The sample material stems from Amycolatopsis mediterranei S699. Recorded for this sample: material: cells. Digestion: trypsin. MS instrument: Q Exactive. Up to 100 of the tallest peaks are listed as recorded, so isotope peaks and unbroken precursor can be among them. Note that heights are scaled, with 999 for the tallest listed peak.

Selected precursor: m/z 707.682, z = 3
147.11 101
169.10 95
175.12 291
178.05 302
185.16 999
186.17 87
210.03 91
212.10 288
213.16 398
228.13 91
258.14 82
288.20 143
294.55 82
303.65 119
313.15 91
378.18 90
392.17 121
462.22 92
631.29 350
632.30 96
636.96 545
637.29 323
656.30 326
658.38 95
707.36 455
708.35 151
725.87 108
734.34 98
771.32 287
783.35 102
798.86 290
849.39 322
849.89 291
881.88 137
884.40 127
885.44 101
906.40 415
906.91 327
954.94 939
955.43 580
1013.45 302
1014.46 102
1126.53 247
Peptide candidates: {"LVPNTEFGHLEIDGHDAEK": 0.99}
Modifications: none
Formula: C93H141N25O32
Explained intensity: 72%
Cleavages seen: 12 of 18
Protein match: Polyphosphate glucokinase (RAM_13220, A0A9R0NUY5)
Location: 153-171
Neutral mass: 2120.024 Da
Ions assigned:
185.16 a2+
954.94 y17++
955.43 y17++ M+1
636.96 y17+++
906.40 y16++
213.16 b2+
906.91 y16++ M+1
656.30 y6+
637.29 y17+++ M+1
849.39 y15++
1013.45 y9+
849.89 y15++ M+1
798.86 y14++
212.10 internal PN
771.32 y7+
1126.53 y10+
884.40 y8+
1014.46 y9+ M+1
147.11 y1+
734.34 y13++
462.22 y4+
313.15 internal PNT
186.17 a2+ M+1
258.14 y2-H2O+